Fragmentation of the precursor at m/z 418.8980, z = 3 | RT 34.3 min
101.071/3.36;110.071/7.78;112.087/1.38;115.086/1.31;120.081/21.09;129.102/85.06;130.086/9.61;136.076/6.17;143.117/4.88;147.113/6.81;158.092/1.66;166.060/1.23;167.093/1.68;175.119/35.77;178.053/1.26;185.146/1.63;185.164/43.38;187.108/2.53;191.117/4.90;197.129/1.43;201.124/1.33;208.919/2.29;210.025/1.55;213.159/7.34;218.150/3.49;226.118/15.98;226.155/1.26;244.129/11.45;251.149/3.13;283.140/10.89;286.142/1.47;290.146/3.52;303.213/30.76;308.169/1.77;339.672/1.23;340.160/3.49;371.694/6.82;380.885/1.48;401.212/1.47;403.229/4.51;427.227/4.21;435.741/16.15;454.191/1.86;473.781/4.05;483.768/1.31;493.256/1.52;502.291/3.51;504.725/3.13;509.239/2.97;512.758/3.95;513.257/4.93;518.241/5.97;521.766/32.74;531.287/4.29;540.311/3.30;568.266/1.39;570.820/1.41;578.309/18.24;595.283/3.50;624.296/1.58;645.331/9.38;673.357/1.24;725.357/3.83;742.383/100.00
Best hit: VLGDKPNQLDR (confidence 0.99)
PTMs: none
Calculated monoisotopic mass: 1253.6728 Da
Mass error: -0.5 ppm
Intensity explained: 55%
Cleavages seen: 10 of 10
Protein match: Malate synthase (RAM_09695, A0A9R0NTN0)
Location: 378-388
Taxon: Amycolatopsis mediterranei
Measured neutral mass: 1253.672 Da
Order not shown by the fragments: none
Interpreted peaks:
immonium Q 101.071
immonium R-NH3 112.087
y1-NH3 158.092
y1 175.119
a2 185.164
b2 213.159
internal KP 226.155
internal DK 244.129
internal LGD 286.142
y2 290.146
internal PNQ 340.160
y6++ 371.694
y3 403.229
y7-NH3++ 427.227
y7++ 435.741
y8++ 493.256
y9-H2O++ 512.758
y9-NH3++ 513.257
y9++ 521.766
y4 531.287
y10++ 578.309
y5 645.331
y6-NH3 725.357
y6 742.383

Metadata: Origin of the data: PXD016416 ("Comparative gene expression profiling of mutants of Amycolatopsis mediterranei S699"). Source organism: Amycolatopsis mediterranei S699. Proteome profiling compares wild type Amycolatopsis mediterranei S699 with the mutant DCO#34, which produces 24-desmethylrifamycin B, at 42 h and 96 h of growth to study how rifamycin and its analog are made. A strain that does not produce the analog serves as negative control. Sample details: material: cells. The protein sample was treated with trypsin for digestion. Run on Q Exactive.